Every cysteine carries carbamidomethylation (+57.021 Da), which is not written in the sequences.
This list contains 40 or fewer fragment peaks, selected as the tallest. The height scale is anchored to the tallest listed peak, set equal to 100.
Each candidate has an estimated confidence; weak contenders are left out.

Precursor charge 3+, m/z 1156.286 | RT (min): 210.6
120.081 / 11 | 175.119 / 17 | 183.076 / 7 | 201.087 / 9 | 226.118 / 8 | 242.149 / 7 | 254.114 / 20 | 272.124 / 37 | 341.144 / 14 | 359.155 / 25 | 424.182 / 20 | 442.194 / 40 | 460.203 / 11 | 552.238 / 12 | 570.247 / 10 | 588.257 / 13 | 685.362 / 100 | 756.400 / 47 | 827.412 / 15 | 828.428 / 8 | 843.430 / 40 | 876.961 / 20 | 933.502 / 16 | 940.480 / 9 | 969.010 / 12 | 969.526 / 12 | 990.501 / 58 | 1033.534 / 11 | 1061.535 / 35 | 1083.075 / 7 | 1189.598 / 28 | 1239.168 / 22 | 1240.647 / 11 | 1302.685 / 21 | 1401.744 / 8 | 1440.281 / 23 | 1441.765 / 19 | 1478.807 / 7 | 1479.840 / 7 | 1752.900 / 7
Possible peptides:
1) (ac)-ASASTQPAALSAEQAKVVLAEVIQAFSAPENAVR - near certain
Modifications: acetylation on the N-terminus; Elemental formula: C151H248N42O51; Calculated mass: 3465.8104 Da; Backbone bonds with an ion: 18 of 33; From protein: Protein C10 (C12orf57, Q99622); Location: 2-35; Species: Homo sapiens; Order not shown by the fragments: A1-S2, P7-L10, S11-V18, P29-V33
Interpreted peaks:
120.081 / 11 imm. F | 175.119 / 17 y1 | 183.076 / 7 b2-H2O | 201.087 / 9 b2 | 226.118 / 8 QP internal | 242.149 / 7 IQ internal | 254.114 / 20 b3-H2O | 272.124 / 37 b3 | 341.144 / 14 b4-H2O | 359.155 / 25 b4 | 424.182 / 20 ? | 442.194 / 40 b5-H2O | 460.203 / 11 b5 | 552.238 / 12 ? | 570.247 / 10 b6-H2O | 588.257 / 13 b6 | 685.362 / 100 y6 | 756.400 / 47 y7 | 827.412 / 15 ? | 828.428 / 8 ? | 843.430 / 40 y8 | 876.961 / 20 b18^2 | 933.502 / 16 b19^2 | 940.480 / 9 b10 | 969.010 / 12 b20^2 | 969.526 / 12 ? | 990.501 / 58 y9 | 1033.534 / 11 b21^2 | 1061.535 / 35 y10 | 1083.075 / 7 b22^2 | 1189.598 / 28 y11 | 1239.168 / 22 b25^2 | 1240.647 / 11 ? | 1302.685 / 21 y12 | 1401.744 / 8 y13 | 1440.281 / 23 ? | 1441.765 / 19 ? | 1478.807 / 7 ? | 1479.840 / 7 ? | 1752.900 / 7 b18

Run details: Sample source (organism): Homo sapiens. Sample conditions: material: prostate tissue (FFPE radical prostatectomy); extract: whole cell protein extract, SAX fractionated; method: Super-SILAC spike-in reference, Q Exactive. The protease used was trypsin. Acquired with HCD fragmentation.